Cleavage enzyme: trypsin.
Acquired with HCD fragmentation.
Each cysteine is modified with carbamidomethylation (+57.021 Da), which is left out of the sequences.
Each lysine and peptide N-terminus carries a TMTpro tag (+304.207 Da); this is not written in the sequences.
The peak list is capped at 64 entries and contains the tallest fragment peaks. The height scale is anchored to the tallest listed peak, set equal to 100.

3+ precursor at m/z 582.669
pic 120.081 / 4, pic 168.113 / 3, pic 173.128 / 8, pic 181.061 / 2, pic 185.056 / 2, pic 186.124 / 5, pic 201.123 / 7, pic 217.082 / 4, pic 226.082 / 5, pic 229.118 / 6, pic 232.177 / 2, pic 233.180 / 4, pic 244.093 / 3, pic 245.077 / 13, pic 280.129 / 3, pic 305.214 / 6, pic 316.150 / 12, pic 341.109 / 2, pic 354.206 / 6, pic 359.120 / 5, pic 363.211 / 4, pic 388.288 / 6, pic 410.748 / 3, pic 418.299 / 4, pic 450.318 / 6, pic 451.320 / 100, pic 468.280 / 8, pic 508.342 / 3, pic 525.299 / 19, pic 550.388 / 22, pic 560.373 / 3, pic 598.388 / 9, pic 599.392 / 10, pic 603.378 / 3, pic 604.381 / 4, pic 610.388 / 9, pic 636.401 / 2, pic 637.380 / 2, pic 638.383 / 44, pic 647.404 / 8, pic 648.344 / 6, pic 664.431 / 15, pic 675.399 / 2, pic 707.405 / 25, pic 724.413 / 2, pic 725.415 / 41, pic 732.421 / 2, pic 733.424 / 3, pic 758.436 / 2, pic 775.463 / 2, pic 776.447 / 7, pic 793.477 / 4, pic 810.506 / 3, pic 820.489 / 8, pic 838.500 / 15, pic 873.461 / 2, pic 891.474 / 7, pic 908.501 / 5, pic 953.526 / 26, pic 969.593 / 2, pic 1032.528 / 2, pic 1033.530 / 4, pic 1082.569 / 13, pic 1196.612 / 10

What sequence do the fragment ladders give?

Precursor m/z = 582.669, charge = 3+, neutral mass = 1744.985 Da.

Beginning at water plus a proton (19.018), read the y ions from the C-terminus:
y1 451.320: +432.302 = K(+304.21)
y2 550.388: +99.068 = V
y3 664.431: +114.043 = N
y4 793.477: +129.046 = E
y5 908.501: +115.024 = D
Gap between the last y ion and the whole peptide (MH+): 837.49 = residues left unassigned

b series read N-terminus first; origin at a proton (1.007):
b1 468.280: +467.273 = Y with the terminal +304.21
b2 525.299: +57.019 = G
b3 638.383: +113.084 = L/I
b4 725.415: +87.032 = S
b5 838.500: +113.085 = L/I
b6 953.526: +115.026 = D
b7 1082.569: +129.043 = E
b8 1196.612: +114.043 = N
Whole peptide (MH+, less water) minus the last b ion: 531.37 = a mass that would fit K(+304.21) + V

Calculated mass 1744.986 Da; matched peptide YGISLDENVK. The ladders do not distinguish L from I.

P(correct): 99%
Marked peaks:
  451.320 y(1)
  550.388 y(2)
  664.431 y(3)
  793.477 y(4)
  908.501 y(5)
  468.280 b(1)
  525.299 b(2)
  638.383 b(3)
  725.415 b(4)
  838.500 b(5)
  953.526 b(6)
  1082.569 b(7)
  1196.612 b(8)
  647.404 y(3)-NH3
  775.463 y(4)-H2O
  776.447 y(4)-NH3
  891.474 y(5)-NH3
  707.405 b(4)-H2O
  820.489 b(5)-H2O
  610.388 a(3)
  810.506 a(5)
  173.128 internal-IS-CO
  201.123 internal-IS
  217.082 internal-DE-CO
  226.082 internal-EN-H2O
  229.118 internal-LD
  244.093 internal-EN
  245.077 internal-DE
  316.150 internal-SLD
  341.109 internal-DEN-H2O
  359.120 internal-DEN
  305.214 tag ion